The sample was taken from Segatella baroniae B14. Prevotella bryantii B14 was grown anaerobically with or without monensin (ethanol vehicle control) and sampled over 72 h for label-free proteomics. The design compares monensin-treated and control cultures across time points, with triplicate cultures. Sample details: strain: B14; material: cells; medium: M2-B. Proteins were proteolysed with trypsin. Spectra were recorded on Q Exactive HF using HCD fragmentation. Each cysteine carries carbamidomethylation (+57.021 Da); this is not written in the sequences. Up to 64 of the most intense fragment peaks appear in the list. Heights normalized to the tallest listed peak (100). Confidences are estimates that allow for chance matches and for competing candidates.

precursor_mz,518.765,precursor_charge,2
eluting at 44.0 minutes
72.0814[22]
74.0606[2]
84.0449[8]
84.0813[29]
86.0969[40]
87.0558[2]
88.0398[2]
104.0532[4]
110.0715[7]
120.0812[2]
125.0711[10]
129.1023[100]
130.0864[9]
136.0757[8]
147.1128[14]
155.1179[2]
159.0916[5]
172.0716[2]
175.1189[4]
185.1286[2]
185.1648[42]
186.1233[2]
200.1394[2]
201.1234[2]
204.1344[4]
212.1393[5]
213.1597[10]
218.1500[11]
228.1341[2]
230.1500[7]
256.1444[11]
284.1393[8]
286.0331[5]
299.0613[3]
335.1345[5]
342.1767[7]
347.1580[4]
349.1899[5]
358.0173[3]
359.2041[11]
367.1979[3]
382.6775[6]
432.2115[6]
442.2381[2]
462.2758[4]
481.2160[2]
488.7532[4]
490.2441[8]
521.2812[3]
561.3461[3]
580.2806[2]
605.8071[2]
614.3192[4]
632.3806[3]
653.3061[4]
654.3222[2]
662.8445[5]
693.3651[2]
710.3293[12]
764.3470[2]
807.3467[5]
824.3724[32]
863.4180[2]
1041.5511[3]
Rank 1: VINGYMPSR, 99%
Chemical formula: C45H73N13O13S
Monoisotopic mass: 1035.5172 Da
Explained intensity: 41%
Backbone bonds with an ion: 6 of 8
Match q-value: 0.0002
Protein: Putative alkaline phosphatase (PBR_0795, D8E0H0)
Residues: 403-411
Neutral mass: 1035.515 Da
Peak labels: 175.1189 (y1), 359.2041 (y3), 490.2441 (y4), 653.3061 (y5), 710.3293 (y6), 824.3724 (y7), 213.1597 (b2), 342.1767 (y3-NH3), 347.1580 (y6-NH3^2), 807.3467 (y7-NH3), 367.1979 (b4-NH3), 185.1648 (a2), 335.1345 (internal NGY), 72.0814 (immonium V), 86.0969 (immonium L/I), 87.0558 (immonium N), 104.0532 (immonium M), 136.0757 (immonium Y)
Probable second peptide in the scan: TKPWGTNHAVLMAK (3+, m/z 518.61): 147.1128 (y1), 218.1500 (y2), 230.1500 (b2), 349.1899 (y3), 462.2758 (y4), 561.3461 (y5), 632.3806 (y6), 1041.5511 (y10)